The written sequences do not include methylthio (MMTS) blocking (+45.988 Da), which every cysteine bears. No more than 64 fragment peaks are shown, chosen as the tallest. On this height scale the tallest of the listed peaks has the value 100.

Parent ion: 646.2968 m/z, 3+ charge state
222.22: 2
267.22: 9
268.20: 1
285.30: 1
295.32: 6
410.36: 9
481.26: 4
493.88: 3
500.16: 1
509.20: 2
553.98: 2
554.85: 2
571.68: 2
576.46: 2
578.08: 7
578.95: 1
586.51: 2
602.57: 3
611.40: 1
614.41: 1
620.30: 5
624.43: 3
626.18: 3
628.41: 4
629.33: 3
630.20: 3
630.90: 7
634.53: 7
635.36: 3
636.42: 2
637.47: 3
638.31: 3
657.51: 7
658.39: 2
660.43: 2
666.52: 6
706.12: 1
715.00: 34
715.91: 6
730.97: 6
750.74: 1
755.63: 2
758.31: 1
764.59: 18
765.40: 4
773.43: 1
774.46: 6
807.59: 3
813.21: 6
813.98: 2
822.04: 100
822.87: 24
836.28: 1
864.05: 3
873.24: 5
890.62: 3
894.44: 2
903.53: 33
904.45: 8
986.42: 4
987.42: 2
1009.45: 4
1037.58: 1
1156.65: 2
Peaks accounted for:
986.42 y8
493.88 y8^2
657.51 y12^2
715.00 y13^2 +D
764.59 y14^2 +V
822.04 y15^2 +D
903.53 y16^2 +Y
295.32 b2 +MY
410.36 b3 +D
624.43 b5 +VD
628.41 y5-NH3
267.22 a2
987.42 y8 iso1
Candidate peptides:
1. MYDVDGNGVIDIHEMTK | confident
Calculated monoisotopic mass: 1935.8706 Da
Precursor mass error: -1.1 ppm
Share of listed intensity explained: 57%
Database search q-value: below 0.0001
Protein match: EF-hand domain-containing protein (BEMITA_LOCUS9532, A0A9P0AFS1)
Protein positions: 35-51
Organism: Bemisia tabaci
Measured neutral mass: 1935.869 Da
Order not shown by the fragments: G6-V9, I10-K17

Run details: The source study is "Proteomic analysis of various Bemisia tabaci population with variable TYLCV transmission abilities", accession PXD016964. Sample species: Bemisia tabaci. The sample: material: whole adult insects; medium: cotton seedlings. Proteins were subjected to digestion with trypsin. MS instrument: LTQ Orbitrap Velos. Fragment m/z values are accurate only to about 0.5.